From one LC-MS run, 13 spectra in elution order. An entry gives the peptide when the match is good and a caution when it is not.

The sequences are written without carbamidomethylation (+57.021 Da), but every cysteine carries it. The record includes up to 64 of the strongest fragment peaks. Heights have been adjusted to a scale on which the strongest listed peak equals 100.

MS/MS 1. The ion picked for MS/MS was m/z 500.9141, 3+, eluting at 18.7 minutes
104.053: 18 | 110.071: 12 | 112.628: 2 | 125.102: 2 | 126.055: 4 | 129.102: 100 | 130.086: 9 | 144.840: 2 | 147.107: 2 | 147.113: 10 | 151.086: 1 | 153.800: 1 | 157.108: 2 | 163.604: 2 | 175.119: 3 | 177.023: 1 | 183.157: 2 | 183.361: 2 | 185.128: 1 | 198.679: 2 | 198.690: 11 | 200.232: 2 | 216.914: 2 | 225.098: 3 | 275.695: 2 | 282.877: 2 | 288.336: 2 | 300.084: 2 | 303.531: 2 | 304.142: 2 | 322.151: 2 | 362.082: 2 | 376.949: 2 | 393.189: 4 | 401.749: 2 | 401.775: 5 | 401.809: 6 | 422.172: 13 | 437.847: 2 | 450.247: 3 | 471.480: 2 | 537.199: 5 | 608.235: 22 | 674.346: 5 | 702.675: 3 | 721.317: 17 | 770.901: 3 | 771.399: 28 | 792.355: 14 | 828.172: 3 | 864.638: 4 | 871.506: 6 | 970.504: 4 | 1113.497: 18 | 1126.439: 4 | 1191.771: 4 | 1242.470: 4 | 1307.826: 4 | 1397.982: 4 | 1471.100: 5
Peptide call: MKKPSHAIADCDK (99%)
Molecular formula: C62H105N19O20S2
Species: Schistosoma mansoni
Neutral mass: 1499.720 Da
Peaks accounted for: imm M = 104.053, imm H = 110.071, y1-H2O = 129.102, y1-NH3 = 130.086, y1 = 147.113, PSH-H2O internal = 304.142, PSH internal = 322.151, PSHA internal = 393.189, y3 = 422.172, KPSH internal = 450.247, y4 = 537.199, y5 = 608.235, y6 = 721.317, y7 = 792.355, y10 = 1113.497

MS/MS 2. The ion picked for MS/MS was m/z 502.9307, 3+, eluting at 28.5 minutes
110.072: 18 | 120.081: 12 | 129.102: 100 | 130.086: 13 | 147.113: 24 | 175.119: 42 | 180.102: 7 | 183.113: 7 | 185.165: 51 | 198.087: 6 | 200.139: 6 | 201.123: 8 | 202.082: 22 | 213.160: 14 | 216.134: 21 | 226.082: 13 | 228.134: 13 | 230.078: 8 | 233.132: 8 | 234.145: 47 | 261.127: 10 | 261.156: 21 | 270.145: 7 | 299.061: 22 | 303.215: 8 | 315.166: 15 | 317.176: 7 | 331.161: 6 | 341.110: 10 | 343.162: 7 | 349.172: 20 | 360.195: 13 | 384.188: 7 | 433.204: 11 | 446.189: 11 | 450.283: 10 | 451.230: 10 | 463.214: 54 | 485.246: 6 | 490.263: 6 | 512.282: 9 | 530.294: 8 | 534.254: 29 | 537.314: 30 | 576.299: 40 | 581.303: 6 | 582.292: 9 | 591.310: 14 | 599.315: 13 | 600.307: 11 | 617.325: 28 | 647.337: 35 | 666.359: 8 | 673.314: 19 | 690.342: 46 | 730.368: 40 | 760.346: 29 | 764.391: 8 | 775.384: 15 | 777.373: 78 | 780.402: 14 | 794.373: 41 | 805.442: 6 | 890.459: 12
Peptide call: SKINSSLSNLNDSK (99%)
Molecular formula: C61H107N19O25
Neutral mass: 1505.770 Da
Peaks accounted for: y1-H2O = 129.102, y1-NH3 = 130.086, y1 = 147.113, b2 = 216.134, y2 = 234.145, INS internal = 315.166, y3-H2O = 331.161, LND internal = 343.162, y3 = 349.172, y4-NH3 = 446.189, y4 = 463.214, b5-H2O = 512.282, b5 = 530.294, y5 = 576.299, b6-H2O = 599.315, b6 = 617.325, y6-NH3 = 673.314, y6 = 690.342, y7-NH3 = 760.346, y7 = 777.373, y8 = 890.459

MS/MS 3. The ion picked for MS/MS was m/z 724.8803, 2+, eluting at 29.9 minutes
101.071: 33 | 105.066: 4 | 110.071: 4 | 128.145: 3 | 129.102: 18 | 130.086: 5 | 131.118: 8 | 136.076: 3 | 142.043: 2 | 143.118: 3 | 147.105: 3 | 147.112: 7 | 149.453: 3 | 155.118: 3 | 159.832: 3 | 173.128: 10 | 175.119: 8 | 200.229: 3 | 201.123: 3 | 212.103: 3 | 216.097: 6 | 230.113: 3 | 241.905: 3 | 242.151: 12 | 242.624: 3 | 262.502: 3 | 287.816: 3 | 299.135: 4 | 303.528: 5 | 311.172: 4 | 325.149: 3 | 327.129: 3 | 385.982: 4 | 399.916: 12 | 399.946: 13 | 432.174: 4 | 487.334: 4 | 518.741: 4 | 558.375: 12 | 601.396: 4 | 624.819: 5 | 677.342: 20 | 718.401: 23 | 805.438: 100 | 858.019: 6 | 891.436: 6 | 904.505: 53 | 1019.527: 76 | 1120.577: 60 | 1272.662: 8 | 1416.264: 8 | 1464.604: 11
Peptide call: LSQTDVSCAALRK (99%)
Molecular formula: C59H105N19O21S
Species: Schistosoma mansoni
Neutral mass: 1447.746 Da
Peaks accounted for: imm Q = 101.071, y1-H2O = 129.102, y1-NH3 = 130.086, y1 = 147.112, a2 = 173.128, b2 = 201.123, QT-H2O internal = 212.103, SQ internal = 216.097, QT internal = 230.113, b3-H2O = 311.172, SQTD internal = 432.174, y4 = 487.334, y5 = 558.375, y11++ = 624.819, y6 = 718.401, y7 = 805.438, y8 = 904.505, y9 = 1019.527, y10 = 1120.577

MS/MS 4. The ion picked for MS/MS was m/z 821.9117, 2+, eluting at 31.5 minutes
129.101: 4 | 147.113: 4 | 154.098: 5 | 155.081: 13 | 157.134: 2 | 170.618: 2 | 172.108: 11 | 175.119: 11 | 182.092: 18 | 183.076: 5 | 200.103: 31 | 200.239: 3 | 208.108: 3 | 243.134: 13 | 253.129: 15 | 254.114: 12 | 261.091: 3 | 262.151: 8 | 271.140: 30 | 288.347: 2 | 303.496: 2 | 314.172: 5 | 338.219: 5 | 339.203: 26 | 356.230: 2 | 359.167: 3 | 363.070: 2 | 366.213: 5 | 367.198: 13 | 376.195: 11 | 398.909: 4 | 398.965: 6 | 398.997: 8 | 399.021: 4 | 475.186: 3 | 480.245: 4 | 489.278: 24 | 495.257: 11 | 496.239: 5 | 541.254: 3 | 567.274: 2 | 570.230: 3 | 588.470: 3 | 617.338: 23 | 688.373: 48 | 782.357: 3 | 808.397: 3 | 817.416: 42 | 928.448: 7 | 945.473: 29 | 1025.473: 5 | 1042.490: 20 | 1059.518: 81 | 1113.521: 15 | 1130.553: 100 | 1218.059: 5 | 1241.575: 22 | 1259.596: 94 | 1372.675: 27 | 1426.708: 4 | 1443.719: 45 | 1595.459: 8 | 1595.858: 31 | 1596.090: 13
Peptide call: QAALEANQEAQLNSR (99%)
Molecular formula: C66H111N23O26
Species: Schistosoma mansoni
Neutral mass: 1641.809 Da
Peaks accounted for: a2 = 172.108, y1 = 175.119, b2-H2O = 182.092, b2-NH3 = 183.076, b2 = 200.103, LE internal = 243.134, b3-H2O = 253.129, b3-NH3 = 254.114, y2 = 262.151, b3 = 271.140, ALE internal = 314.172, y3-NH3 = 359.167, b4-H2O = 366.213, b4-NH3 = 367.198, y3 = 376.195, y4 = 489.278, b5-H2O = 495.257, b5-NH3 = 496.239, b6-NH3 = 567.274, y5 = 617.338, y6 = 688.373, b8-H2O = 808.397, y7 = 817.416, y8-NH3 = 928.448, y8 = 945.473, y9-NH3 = 1042.490, y9 = 1059.518, y10-NH3 = 1113.521, y10 = 1130.553, y11 = 1259.596, y12 = 1372.675, y13 = 1443.719

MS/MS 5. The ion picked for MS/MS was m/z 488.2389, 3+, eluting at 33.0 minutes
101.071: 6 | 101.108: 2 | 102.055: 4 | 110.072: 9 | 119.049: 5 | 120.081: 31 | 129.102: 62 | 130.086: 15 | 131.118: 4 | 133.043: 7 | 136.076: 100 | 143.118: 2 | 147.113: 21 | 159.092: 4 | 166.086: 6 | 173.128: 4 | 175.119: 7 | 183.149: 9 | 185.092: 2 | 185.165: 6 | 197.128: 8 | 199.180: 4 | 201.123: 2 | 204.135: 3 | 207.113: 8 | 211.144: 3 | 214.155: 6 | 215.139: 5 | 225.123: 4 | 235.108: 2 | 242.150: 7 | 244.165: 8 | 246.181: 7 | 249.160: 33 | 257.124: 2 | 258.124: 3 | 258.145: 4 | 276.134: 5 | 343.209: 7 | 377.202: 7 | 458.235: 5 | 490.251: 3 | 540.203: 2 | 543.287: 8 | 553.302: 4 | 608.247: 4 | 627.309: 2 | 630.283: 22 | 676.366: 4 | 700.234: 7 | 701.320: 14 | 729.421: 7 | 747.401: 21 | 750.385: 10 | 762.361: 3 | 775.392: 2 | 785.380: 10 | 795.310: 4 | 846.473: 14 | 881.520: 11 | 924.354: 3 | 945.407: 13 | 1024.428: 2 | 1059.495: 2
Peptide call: YLQLCGTHDEVK (99%)
Molecular formula: C63H99N17O21S
Neutral mass: 1461.695 Da
Peaks accounted for: imm Q = 101.071, imm K = 101.108, imm E = 102.055, imm H = 110.072, y1-H2O = 129.102, y1-NH3 = 130.086, imm C(cam) = 133.043, imm Y = 136.076, y1 = 147.113, y2 = 246.181, a2 = 249.160, y4 = 490.251, y5 = 627.309, y7 = 785.380, y8 = 945.407

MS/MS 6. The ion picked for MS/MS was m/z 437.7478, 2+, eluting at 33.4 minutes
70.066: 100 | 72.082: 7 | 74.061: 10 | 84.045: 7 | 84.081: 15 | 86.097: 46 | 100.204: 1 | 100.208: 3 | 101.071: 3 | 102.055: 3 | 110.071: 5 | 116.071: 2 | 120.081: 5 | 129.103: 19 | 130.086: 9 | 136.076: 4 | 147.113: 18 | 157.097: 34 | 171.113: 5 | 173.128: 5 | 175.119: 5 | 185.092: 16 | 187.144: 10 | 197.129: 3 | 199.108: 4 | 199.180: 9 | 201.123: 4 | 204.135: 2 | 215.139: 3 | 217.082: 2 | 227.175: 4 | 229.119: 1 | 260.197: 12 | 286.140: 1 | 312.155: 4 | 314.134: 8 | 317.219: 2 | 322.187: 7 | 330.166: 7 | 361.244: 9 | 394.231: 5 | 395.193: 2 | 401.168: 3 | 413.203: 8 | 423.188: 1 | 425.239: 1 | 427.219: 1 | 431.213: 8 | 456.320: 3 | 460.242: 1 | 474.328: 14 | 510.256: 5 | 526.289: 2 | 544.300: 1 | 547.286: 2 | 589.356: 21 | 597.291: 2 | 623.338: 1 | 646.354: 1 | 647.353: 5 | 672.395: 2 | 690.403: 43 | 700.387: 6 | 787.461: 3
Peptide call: SPTDLTLK (99%)
Molecular formula: C38H67N9O14
Neutral mass: 873.481 Da
Peaks accounted for: imm P = 70.066, imm T = 74.061, imm K-NH3 = 84.081, imm L/I = 86.097, y1-H2O = 129.103, y1-NH3 = 130.086, y1 = 147.113, a2 = 157.097, PT-CO internal = 171.113, b2 = 185.092, LT-CO internal = 187.144, LT-H2O internal = 197.129, PT internal = 199.108, DL-CO internal = 201.123, LT internal = 215.139, TD internal = 217.082, DL internal = 229.119, y2 = 260.197, b3 = 286.140, TDL-H2O internal = 312.155, PTD internal = 314.134, TDL internal = 330.166, y3 = 361.244, y7++ = 394.231, b4 = 401.168, PTDL internal = 427.219, TDLT internal = 431.213, y4-H2O = 456.320, y4 = 474.328, y5 = 589.356, b6-H2O = 597.291, y6-H2O = 672.395, y6 = 690.403, y7 = 787.461

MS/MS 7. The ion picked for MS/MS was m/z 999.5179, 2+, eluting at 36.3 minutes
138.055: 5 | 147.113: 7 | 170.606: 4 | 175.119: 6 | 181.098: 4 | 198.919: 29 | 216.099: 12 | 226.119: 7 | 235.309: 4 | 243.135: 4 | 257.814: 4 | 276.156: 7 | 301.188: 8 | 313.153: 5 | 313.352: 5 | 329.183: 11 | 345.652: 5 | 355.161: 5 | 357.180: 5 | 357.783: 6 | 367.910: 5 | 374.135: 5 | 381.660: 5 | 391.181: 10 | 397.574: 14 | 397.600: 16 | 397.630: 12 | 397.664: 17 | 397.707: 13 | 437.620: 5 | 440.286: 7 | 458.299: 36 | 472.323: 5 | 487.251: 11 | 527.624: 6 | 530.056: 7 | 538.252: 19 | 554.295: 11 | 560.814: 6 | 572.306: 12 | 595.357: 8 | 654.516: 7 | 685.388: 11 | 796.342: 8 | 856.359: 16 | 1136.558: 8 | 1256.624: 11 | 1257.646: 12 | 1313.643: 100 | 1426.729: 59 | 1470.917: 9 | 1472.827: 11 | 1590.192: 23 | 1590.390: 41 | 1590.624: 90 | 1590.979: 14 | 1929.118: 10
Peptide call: DKSQIIGPNGETYHPTLK (90%)
Molecular formula: C88H140N24O29
Species: Schistosoma mansoni
Neutral mass: 1997.021 Da
Peaks accounted for: y1 = 147.113, b2-H2O = 226.119, b3-H2O = 313.153, SQI internal = 329.183, y4-H2O = 440.286, y4 = 458.299, b5-H2O = 554.295, b5 = 572.306, y5 = 595.357, b6 = 685.388, y11 = 1256.624, y12 = 1313.643, y13 = 1426.729

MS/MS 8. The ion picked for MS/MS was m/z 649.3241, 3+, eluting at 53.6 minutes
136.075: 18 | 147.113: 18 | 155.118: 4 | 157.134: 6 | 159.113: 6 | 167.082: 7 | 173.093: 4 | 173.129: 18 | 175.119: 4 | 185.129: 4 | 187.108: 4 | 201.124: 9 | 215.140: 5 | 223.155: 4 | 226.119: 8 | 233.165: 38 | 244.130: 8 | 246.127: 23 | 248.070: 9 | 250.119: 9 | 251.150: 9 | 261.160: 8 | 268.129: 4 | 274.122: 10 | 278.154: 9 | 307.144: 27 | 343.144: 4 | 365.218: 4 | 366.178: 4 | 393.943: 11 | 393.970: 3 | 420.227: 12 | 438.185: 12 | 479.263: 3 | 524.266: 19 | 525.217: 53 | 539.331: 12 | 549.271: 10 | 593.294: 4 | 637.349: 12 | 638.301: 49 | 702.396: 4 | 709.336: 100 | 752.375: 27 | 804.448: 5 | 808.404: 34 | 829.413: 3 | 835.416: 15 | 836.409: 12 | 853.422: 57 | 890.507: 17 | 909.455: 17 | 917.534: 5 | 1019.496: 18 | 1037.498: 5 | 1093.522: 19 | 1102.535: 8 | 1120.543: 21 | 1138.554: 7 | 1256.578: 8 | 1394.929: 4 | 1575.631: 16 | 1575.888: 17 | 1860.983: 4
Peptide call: CIIHLDTPSTVAISCMK (99%)
Molecular formula: C82H140N22O26S3
Neutral mass: 1944.950 Da
Peaks accounted for: y1 = 147.113, AI-CO internal = 157.134, TV-CO internal = 173.129, AI internal = 185.129, TV internal = 201.124, IH-CO internal = 223.155, a2 = 246.127, SC internal = 248.070, IH internal = 251.150, b2 = 274.122, y2 = 278.154, HLD internal = 366.178, y3 = 438.185, IHLD internal = 479.263, b4 = 524.266, y4 = 525.217, b5 = 637.349, y5 = 638.301, y6 = 709.336, b6 = 752.375, y7 = 808.404, b7-H2O = 835.416, b7 = 853.422, y8 = 909.455, b9-H2O = 1019.496, b9 = 1037.498, b10-H2O = 1120.543, b10 = 1138.554

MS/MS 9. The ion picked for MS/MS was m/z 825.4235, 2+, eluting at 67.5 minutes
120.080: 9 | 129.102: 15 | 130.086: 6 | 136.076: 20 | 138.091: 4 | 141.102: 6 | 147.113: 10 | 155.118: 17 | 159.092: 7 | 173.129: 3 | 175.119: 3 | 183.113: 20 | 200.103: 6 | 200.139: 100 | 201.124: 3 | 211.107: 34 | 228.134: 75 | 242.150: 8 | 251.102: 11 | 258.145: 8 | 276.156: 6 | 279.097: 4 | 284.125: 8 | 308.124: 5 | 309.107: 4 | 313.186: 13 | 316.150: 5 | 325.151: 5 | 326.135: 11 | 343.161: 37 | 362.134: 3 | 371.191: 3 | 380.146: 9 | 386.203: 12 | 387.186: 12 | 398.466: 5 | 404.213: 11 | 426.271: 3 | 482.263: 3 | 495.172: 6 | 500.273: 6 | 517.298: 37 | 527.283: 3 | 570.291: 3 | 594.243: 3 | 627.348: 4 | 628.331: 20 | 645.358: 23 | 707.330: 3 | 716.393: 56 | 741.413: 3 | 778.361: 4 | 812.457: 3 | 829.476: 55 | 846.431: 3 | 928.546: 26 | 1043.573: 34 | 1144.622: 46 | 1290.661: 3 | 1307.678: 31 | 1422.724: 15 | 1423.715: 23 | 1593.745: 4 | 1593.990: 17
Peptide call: NLDYTDVLAQLQEK (99%)
Molecular formula: C72H116N18O26
Species: Schistosoma mansoni
Neutral mass: 1648.832 Da
Peaks accounted for: y1-H2O = 129.102, y1-NH3 = 130.086, imm Y = 136.076, y1 = 147.113, AQ internal = 200.103, a2 = 200.139, b2-NH3 = 211.107, b2 = 228.134, QL internal = 242.150, DY-CO internal = 251.102, y2-H2O = 258.145, y2 = 276.156, DY internal = 279.097, LAQ internal = 313.186, TDV internal = 316.150, b3-H2O = 325.151, b3-NH3 = 326.135, b3 = 343.161, DYT-H2O internal = 362.134, LQE internal = 371.191, DYT internal = 380.146, y3-H2O = 386.203, y3-NH3 = 387.186, y3 = 404.213, LAQL internal = 426.271, DYTD internal = 495.172, y4-NH3 = 500.273, y4 = 517.298, y5-H2O = 627.348, y5-NH3 = 628.331, y5 = 645.358, y6 = 716.393, y7-NH3 = 812.457, y7 = 829.476, y8 = 928.546, y9 = 1043.573, y10 = 1144.622, y11-NH3 = 1290.661, y11 = 1307.678

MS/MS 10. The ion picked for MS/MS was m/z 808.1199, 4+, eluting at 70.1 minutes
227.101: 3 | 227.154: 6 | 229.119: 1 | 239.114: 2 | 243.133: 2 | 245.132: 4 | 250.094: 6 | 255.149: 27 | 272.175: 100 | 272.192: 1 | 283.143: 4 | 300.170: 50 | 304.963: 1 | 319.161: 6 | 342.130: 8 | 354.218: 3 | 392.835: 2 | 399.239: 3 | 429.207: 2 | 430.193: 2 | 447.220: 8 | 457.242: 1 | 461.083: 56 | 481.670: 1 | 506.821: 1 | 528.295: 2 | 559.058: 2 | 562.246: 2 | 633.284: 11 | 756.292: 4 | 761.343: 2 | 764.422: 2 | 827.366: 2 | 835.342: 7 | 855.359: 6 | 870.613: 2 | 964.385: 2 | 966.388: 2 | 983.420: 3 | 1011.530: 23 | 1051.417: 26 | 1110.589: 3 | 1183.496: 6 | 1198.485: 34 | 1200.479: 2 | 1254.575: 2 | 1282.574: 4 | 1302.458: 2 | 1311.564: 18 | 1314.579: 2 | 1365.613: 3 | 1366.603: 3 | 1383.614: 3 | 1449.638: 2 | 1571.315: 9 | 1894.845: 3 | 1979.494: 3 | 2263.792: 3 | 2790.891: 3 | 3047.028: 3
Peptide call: WIVPEDYNHVQAEVTHLFSESDADQDGK (90%)
Molecular formula: C142H205N37O50
Species: Schistosoma mansoni
Neutral mass: 3228.450 Da
Peaks accounted for: PE internal = 227.101, EV internal = 229.119, TH internal = 239.114, a2 = 272.175, b2 = 300.170, y3 = 319.161, PED internal = 342.130, b3 = 399.239, y4-H2O = 429.207, y4-NH3 = 430.193, y4 = 447.220, y5 = 562.246, y6 = 633.284, PEDYNH internal = 756.292, y8 = 835.342, y9 = 964.385, y10 = 1051.417, y11 = 1198.485, y12 = 1311.564, b24-NH3++ = 1383.614

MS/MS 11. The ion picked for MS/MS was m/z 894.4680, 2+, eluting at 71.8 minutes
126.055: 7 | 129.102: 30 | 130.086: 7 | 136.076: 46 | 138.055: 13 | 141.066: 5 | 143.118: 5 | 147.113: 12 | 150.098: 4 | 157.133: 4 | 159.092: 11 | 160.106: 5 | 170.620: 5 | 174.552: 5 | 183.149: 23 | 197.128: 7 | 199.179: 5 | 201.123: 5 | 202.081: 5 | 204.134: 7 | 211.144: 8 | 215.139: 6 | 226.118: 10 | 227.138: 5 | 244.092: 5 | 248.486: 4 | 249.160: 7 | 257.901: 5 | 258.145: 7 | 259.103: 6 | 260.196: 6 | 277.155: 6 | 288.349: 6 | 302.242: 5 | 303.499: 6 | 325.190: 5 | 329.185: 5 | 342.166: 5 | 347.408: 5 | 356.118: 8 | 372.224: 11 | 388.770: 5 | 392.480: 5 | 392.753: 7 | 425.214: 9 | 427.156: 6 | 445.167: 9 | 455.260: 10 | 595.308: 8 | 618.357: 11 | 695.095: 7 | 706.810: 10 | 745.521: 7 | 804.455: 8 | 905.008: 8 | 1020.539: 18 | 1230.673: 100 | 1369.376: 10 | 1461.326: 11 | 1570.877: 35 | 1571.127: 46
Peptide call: DASGGGLPISESVWTALK (90%)
Molecular formula: C79H126N20O27
Species: Schistosoma mansoni
Neutral mass: 1786.921 Da
Peaks accounted for: y1-H2O = 129.102, y1-NH3 = 130.086, y1 = 147.113, imm W = 159.092, SGG internal = 202.081, SGGG internal = 259.103, y2 = 260.196, b6-H2O = 427.156, b6 = 445.167, y5 = 618.357, y7 = 804.455, y9 = 1020.539, y11 = 1230.673

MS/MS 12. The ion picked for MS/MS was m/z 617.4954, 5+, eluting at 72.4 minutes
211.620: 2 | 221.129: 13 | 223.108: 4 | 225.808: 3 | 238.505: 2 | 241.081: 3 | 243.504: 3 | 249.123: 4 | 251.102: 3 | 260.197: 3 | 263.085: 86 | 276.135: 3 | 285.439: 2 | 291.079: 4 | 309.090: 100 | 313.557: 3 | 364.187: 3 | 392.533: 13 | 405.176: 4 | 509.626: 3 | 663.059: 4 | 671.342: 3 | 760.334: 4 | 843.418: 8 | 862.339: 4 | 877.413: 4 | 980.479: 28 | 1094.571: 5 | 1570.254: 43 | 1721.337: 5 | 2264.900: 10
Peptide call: GDTDKDETLTFQEFISYIHDTETHLK (60%); or something else (40%)
Neutral mass: 3082.441 Da
Peaks accounted for: y2 = 260.197, y7 = 843.418, b8 = 862.339, y8 = 980.479

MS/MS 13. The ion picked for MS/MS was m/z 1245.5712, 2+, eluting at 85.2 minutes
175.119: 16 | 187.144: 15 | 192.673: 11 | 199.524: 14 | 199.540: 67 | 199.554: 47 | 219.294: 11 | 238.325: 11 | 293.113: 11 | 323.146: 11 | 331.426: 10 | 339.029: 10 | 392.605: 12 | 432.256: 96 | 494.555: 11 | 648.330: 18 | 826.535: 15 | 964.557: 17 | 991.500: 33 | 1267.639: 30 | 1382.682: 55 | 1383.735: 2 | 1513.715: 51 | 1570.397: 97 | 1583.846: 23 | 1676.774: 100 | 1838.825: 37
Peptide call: TLGSEYYYMDYIETLTDGLSR (90%)
Molecular formula: C111H164N24O39S
Species: Schistosoma mansoni
Neutral mass: 2489.128 Da
Peaks accounted for: y1 = 175.119, a2 = 187.144, EY internal = 293.113, y4 = 432.256, y6 = 648.330, y9 = 991.500, y11 = 1267.639, y12 = 1382.682, y13 = 1513.715, y14 = 1676.774

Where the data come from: Sample source (organism): Schistosoma mansoni. The sample: material: esophageal fragment; time: adult, 45 days after mouse infection. Digestion enzyme: trypsin.